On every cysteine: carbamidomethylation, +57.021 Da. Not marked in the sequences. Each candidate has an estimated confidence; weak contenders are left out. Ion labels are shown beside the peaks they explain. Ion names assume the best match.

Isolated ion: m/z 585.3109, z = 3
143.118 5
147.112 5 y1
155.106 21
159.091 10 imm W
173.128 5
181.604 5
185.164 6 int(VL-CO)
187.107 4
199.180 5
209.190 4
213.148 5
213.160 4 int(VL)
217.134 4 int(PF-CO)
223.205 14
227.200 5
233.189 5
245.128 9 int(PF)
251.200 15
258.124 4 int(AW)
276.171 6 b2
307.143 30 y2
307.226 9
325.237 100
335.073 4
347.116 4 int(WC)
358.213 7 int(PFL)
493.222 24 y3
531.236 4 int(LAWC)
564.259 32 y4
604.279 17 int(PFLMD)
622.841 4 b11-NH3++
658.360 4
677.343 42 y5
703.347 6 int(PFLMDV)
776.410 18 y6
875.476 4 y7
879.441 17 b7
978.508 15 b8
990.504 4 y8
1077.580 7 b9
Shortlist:
1. FKPFLMDVVLAWCK [99%]
Precursor error: +0.8 ppm; Cleavages seen: 9 of 13; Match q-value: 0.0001; Organism: Drosophila melanogaster; Precursor neutral mass: 1752.911 Da; Residues the ladder does not order: F1-K2, P3-M6

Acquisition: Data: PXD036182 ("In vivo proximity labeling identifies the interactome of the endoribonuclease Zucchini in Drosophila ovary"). The sample was taken from Drosophila melanogaster. Sample details: material: ovary; genotype: transgenic Zucchini-TurboID; treatment: bait: Zucchini-TurboID; extract: streptavidin-enriched biotinylated peptides. The peptides result from digestion with trypsin. The instrument in this experiment was Orbitrap Eclipse; ions were fragmented by HCD.